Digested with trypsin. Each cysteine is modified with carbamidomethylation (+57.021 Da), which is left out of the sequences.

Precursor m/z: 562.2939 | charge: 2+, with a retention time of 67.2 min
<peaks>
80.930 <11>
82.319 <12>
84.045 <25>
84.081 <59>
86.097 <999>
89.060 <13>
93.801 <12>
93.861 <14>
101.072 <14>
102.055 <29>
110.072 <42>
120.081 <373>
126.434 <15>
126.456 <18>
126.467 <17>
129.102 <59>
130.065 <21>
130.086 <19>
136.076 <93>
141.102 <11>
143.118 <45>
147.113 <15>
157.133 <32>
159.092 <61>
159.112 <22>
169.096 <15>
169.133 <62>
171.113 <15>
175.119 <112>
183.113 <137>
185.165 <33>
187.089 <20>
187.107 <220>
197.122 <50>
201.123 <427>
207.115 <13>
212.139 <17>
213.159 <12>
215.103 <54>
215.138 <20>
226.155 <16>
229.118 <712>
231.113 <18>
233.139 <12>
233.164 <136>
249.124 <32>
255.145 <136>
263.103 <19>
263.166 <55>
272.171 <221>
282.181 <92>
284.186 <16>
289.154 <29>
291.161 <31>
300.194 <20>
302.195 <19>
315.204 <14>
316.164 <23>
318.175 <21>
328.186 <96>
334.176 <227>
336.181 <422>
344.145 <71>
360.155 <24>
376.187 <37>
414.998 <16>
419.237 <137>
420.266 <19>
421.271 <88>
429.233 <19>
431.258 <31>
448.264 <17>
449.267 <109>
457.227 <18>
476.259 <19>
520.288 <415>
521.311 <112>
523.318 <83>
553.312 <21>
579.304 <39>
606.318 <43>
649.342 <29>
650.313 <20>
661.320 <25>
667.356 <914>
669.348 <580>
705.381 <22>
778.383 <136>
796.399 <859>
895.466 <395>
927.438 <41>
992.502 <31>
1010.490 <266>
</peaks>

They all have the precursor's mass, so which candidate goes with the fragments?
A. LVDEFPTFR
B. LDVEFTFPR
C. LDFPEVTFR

B

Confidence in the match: 99%
Fragment annotation: 175.119 is y1, 272.171 is y2, 419.237 is y3, 520.288 is y4, 667.356 is y5, 796.399 is y6, 895.466 is y7, 1010.490 is y8, 229.118 is b2, 328.186 is b3, 457.227 is b4, 255.145 is y2-NH3, 649.342 is y5-H2O, 778.383 is y6-H2O, 201.123 is a2, 300.194 is a3, 429.233 is a4, 187.107 is internal DV-CO, 215.103 is internal DV, 231.113 is internal FT-H2O, 249.124 is internal FT, 344.145 is internal DVE, 376.187 is internal VEF, 84.045 is imm E-H2O, 86.097 is imm L/I, 102.055 is imm E, 120.081 is imm F